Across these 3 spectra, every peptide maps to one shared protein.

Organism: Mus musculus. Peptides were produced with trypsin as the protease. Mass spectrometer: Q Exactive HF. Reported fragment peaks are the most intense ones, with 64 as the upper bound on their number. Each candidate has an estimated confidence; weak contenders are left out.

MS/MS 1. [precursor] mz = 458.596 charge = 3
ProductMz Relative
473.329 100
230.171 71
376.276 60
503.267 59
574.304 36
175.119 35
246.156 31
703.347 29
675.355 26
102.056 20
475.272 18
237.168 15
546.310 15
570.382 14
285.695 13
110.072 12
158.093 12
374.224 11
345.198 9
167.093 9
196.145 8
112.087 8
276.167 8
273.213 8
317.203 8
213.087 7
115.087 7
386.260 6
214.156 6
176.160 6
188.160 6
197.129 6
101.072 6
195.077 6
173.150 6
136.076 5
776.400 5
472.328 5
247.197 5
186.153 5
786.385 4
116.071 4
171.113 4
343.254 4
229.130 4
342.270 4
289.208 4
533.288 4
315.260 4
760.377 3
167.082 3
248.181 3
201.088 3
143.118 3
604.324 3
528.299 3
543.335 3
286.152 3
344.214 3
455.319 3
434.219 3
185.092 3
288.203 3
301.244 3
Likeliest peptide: (+229.16)-SGEAETPPK(+229.16)
Est. probability: 0.99
Other candidates: n/a
Ions assigned: 102.056 [imm. E], 201.088 [internal-EA], 230.171 [whole tag], 237.168 [y2 2+], 285.695 [y3 2+], 289.208 [a1], 317.203 [b1], 374.224 [b2], 376.276 [y1], 455.319 [y2-H2O], 473.329 [y2], 475.272 [a3], 503.267 [b3], 546.310 [a4], 570.382 [y3], 574.304 [b4], 675.355 [a5], 703.347 [b5], 786.385 [b6-H2O]

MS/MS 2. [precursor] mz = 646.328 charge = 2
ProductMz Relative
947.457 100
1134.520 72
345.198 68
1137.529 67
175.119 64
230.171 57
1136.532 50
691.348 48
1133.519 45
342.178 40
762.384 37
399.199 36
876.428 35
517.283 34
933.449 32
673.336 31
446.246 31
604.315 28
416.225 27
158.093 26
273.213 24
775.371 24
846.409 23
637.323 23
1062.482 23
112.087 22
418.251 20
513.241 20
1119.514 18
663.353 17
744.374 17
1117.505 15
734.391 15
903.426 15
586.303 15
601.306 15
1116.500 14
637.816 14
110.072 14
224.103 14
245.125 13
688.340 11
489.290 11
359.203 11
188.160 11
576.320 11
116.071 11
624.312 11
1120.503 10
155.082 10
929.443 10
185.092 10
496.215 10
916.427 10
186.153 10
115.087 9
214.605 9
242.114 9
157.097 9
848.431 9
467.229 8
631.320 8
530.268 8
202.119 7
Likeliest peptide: (+229.16)-DTASSANGPSR
Est. probability: 0.99
Other candidates: n/a
Ions assigned: 112.087 [imm. R-NH3], 155.082 [internal-GP], 157.097 [internal-PS-CO], 158.093 [y1-NH3], 175.119 [y1], 185.092 [internal-PS], 224.103 [internal-GPS-H2O], 230.171 [whole tag], 242.114 [internal-GPS], 245.125 [y2-NH3], 342.178 [y3-NH3], 345.198 [b1], 359.203 [y3], 399.199 [y4-NH3], 416.225 [y4], 418.251 [a2], 446.246 [b2], 489.290 [a3], 513.241 [y5-NH3], 517.283 [b3], 530.268 [y5], 576.320 [a4], 586.303 [b4-H2O], 601.306 [y6], 604.315 [b4], 637.323 [precursor-H2O 2+], 637.816 [precursor-NH3 2+], 663.353 [a5], 673.336 [b5-H2O], 688.340 [y7], 691.348 [b5], 734.391 [a6], 744.374 [b6-H2O], 762.384 [b6], 775.371 [y8], 846.409 [y9], 848.431 [a7], 876.428 [b7], 916.427 [b8-NH3], 929.443 [y10-H2O], 933.449 [b8], 947.457 [y10]

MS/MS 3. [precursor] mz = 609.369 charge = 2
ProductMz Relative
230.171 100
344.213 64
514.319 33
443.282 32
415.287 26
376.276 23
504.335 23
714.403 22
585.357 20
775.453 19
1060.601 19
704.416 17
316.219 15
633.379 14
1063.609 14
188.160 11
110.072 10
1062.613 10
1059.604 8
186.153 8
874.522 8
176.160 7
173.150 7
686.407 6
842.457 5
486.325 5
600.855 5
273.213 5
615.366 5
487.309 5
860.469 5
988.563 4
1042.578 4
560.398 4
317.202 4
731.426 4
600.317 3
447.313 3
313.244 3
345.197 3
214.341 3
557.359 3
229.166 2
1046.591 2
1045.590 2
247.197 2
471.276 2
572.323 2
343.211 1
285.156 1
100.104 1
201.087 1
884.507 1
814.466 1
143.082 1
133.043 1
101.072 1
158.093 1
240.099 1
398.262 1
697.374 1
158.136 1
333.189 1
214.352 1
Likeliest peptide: (+229.16)-NVAAEQK(+229.16)
Est. probability: 0.99
Other candidates: n/a
Ions assigned: 101.072 [imm. Q], 143.082 [internal-AA], 201.087 [internal-AE], 230.171 [whole tag], 316.219 [a1], 344.213 [b1], 376.276 [y1], 415.287 [a2], 443.282 [b2], 486.325 [a3], 487.309 [y2-NH3], 504.335 [y2], 514.319 [b3], 557.359 [a4], 585.357 [b4], 600.855 [precursor-NH3 2+], 615.366 [y3-H2O], 633.379 [y3], 686.407 [y4-H2O], 697.374 [b5-NH3], 704.416 [y4], 714.403 [b5], 775.453 [y5], 814.466 [a6], 842.457 [b6], 874.522 [y6]

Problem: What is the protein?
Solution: BAG family molecular chaperone regulator 3 (Bag3, Q9JLV1).

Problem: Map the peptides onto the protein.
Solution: DTASSANGPSR (63-73), NVAAEQK (394-400), SGEAETPPK (415-423).

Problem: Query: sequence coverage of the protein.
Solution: They cover 27 of 577 residues (5%).